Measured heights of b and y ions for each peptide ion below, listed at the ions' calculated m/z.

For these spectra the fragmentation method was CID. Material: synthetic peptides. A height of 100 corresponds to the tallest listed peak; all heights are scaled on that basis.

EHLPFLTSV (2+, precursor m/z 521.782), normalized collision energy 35
205.118 | 68 (y2)
267.109 | 3 (b2)
306.166 | 33 (y3)
369.203 | 1 (b6^2)
380.193 | 11 (b3)
419.250 | 21 (y4)
463.243 | 68 (b8^2)
477.246 | 1 (b4)
624.314 | 12 (b5)
663.371 | 9 (y6)
737.398 | 67 (b6)
776.455 | 1 (y7)
838.446 | 100 (b7)
925.478 | 28 (b8)

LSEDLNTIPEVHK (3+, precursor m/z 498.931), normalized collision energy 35
201.123 | 8 (b2)
284.172 | 1 (y2)
305.171 | 11 (y5^2)
361.713 | 2 (y6^2)
383.240 | 2 (y3)
412.237 | 5 (y7^2)
445.193 | 5 (b4)
469.259 | 3 (y8^2)
512.283 | 2 (y4)
525.801 | 3 (y9^2)
558.277 | 3 (b5)
583.314 | 9 (y10^2)
609.336 | 100 (y5)
647.836 | 46 (y11^2)
672.320 | 2 (b6)
674.841 | 5 (b12^2)
691.352 | 32 (y12^2)
722.420 | 2 (y6)
773.368 | 13 (b7)
823.467 | 1 (y7)
886.452 | 1 (b8)

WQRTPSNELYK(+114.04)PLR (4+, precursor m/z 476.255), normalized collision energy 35
175.119 | 4 (y1)
193.132 | 14 (y3^2)
286.651 | 2 (b4^2)
288.203 | 4 (y2)
314.200 | 20 (y4^2)
315.145 | 2 (b2)
335.177 | 3 (b5^2)
378.693 | 1 (b6^2)
385.256 | 100 (y3)
395.732 | 15 (y5^2)
435.714 | 2 (b7^2)
444.242 | 23 (y10^3)
452.274 | 13 (y6^2)
500.236 | 21 (b8^2)
506.588 | 37 (b11^3)
516.795 | 2 (y7^2)
529.958 | 12 (y12^3)
556.778 | 25 (b9^2)
572.644 | 18 (y13^3)
573.817 | 3 (y8^2)
576.634 | 4 (b13^3)
617.333 | 2 (y9^2)
627.394 | 10 (y4)
638.309 | 29 (b10^2)
665.859 | 8 (y10^2)
759.378 | 11 (b11^2)
790.457 | 6 (y5)
1112.548 | 1 (b9)

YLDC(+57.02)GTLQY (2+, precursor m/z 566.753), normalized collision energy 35
182.081 | 49 (y1)
277.155 | 4 (b2)
310.140 | 12 (y2)
392.182 | 9 (b3)
423.224 | 18 (y3)
524.271 | 6 (y4)
552.212 | 13 (b4)
581.293 | 6 (y5)
609.234 | 4 (b5)
710.281 | 29 (b6)
741.324 | 7 (y6)
823.365 | 25 (b7)
856.351 | 4 (y7)
951.424 | 100 (b8)

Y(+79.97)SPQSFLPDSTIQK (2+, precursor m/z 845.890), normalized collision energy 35
275.171 | 1 (y2)
388.255 | 1 (y3)
489.303 | 2 (y4)
556.180 | 6 (b4)
576.335 | 4 (y5)
643.212 | 4 (b5)
680.859 | 75 (y12^2)
691.362 | 3 (y6)
724.375 | 2 (y13^2)
788.415 | 100 (y7)
790.281 | 23 (b6)
901.499 | 53 (y8)
903.365 | 49 (b7)
1048.567 | 11 (y9)
1115.444 | 2 (b9)
1135.599 | 23 (y10)
1202.477 | 2 (b10)
1416.608 | 2 (b12)
1544.667 | 3 (b13)

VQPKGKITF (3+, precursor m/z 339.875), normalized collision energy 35
166.086 | 8 (y1)
227.145 | 1 (b4^2)
228.134 | 13 (b2)
283.171 | 1 (y5^2)
325.187 | 5 (b3)
395.745 | 100 (y7^2)
426.769 | 1 (b8^2)
459.774 | 9 (y8^2)
565.334 | 4 (y5)

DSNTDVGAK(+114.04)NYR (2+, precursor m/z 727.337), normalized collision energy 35
317.109 | 1 (b3)
338.182 | 6 (y2)
411.714 | 1 (y6^2)
418.157 | 7 (b4)
452.225 | 19 (y3)
461.249 | 1 (y7^2)
533.184 | 12 (b5)
569.286 | 7 (y9^2)
626.307 | 14 (y10^2)
632.252 | 16 (b6)
669.823 | 26 (y11^2)
689.274 | 4 (b7)
694.363 | 20 (y4)
760.311 | 6 (b8)
765.400 | 13 (y5)
822.422 | 100 (y6)
921.490 | 34 (y7)
1002.449 | 7 (b9)
1036.517 | 21 (y8)
1116.492 | 2 (b10)
1137.565 | 6 (y9)
1279.555 | 3 (b11)

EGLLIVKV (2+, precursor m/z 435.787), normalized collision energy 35
187.071 | 7 (b2)
246.181 | 43 (y2)
286.213 | 8 (y5^2)
300.155 | 26 (b3)
342.755 | 13 (y6^2)
345.250 | 100 (y3)
371.265 | 5 (y7^2)
377.247 | 37 (b7^2)
413.239 | 18 (b4)
458.334 | 51 (y4)
526.324 | 6 (b5)
571.418 | 36 (y5)
625.392 | 11 (b6)
684.502 | 8 (y6)
741.523 | 1 (y7)
753.487 | 18 (b7)